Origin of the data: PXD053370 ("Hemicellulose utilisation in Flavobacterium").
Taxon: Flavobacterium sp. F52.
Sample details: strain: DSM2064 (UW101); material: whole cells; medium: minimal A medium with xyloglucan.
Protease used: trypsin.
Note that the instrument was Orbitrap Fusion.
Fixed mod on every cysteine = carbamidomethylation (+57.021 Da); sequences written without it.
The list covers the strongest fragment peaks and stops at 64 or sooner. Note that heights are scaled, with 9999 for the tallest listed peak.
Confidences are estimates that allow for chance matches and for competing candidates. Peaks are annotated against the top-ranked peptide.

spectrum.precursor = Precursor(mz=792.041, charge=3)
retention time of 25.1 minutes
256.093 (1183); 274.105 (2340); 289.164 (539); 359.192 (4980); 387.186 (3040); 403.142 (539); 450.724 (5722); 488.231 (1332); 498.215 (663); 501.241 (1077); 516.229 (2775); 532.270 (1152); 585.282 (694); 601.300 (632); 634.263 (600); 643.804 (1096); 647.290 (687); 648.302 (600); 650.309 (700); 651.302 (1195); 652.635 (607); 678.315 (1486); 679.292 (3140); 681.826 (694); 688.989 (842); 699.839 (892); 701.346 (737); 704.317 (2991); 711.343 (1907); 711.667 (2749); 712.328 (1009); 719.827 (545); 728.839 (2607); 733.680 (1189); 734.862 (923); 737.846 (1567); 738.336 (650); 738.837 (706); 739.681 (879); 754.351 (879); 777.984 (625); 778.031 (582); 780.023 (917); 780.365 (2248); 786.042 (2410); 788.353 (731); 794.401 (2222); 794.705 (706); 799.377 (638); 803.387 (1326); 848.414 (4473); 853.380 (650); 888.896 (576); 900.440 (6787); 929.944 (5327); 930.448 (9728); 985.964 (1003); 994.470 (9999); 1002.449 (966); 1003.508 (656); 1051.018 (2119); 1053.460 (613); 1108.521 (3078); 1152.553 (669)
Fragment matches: 532.27 -> y5, 647.29 -> y6 +D, 704.32 -> y7 +G, 803.39 -> y8 +V, 900.44 -> y9 +P, 450.72 -> y9(2+), 501.24 -> y10(2+) +T, 734.86 -> y15(2+), 848.41 -> y17(2+) +IN, 929.94 -> y18(2+) +Y, 994.47 -> y19(2+) +E, 1051.02 -> y20(2+) +I, 1108.52 -> y21(2+) +D, 274.11 -> b3 +ASD, 387.19 -> b4 +I, 516.23 -> b5 +E, 679.29 -> b6 +Y, 643.80 -> b12(2+), 737.85 -> b14(2+) +ST, 985.96 -> y19-17(2+), 256.09 -> b3-18, 498.22 -> b5-18, 678.32 -> b13-18(2+), 728.84 -> b14-18(2+), 359.19 -> a4, 488.23 -> a5, 786.04 -> parent-18(3+), 930.45 -> y18(2+) M+1
First choice: ASDIEYINAHATSTPVGDANEAK (confidence 0.99)
Mods: none
Calculated monoisotopic mass: 2373.1084 Da
Matched intensity: 72%
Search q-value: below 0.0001
Order not fixed by the main ion series: A1-S2, I7-N8, A9-T12, A19-K23